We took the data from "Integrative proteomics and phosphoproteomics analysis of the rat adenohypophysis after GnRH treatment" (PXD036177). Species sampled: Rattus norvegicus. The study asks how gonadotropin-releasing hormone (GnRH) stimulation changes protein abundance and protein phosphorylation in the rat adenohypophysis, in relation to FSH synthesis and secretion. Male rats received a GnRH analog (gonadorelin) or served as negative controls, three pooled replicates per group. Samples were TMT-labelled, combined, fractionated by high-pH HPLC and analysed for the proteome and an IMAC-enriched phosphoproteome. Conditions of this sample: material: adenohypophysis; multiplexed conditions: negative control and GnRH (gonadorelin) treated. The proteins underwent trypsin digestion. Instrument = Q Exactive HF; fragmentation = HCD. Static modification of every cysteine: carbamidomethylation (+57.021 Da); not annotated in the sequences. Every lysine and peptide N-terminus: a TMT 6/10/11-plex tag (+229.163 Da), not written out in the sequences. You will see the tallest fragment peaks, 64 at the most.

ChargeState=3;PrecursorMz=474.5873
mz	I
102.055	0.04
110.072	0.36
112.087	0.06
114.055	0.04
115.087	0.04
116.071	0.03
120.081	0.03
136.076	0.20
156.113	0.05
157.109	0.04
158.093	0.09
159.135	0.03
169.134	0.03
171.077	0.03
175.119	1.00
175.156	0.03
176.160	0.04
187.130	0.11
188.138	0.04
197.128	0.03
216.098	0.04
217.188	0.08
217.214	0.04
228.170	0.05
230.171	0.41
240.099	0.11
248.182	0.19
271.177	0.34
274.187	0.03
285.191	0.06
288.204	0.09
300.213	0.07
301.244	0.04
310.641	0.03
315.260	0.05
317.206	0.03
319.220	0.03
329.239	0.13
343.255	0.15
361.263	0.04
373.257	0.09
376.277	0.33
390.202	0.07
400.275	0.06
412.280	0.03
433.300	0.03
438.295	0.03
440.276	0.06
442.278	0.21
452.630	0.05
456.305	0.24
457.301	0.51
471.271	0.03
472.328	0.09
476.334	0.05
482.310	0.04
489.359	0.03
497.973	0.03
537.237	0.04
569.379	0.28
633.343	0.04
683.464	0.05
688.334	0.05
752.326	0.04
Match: CM(+15.99)TNTPVVVR, secure, 99%
Mods: oxidation on M2
Mass error: +2.2 ppm
Backbone bonds with an ion: 8 of 9
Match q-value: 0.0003
Ions assigned: 112.09 R-NH3 immonium, 157.11 y1-H2O+, 158.09 y1-NH3+, 175.12 y1+, 187.13 y3++, 230.17 cleaved tag, 274.19 y2+, 285.19 y5++, 373.26 y3+, 390.20 b1+, 472.33 y4+, 537.24 b2+, 569.38 y5+, 688.33 b4-CH4SO+, 752.33 b4+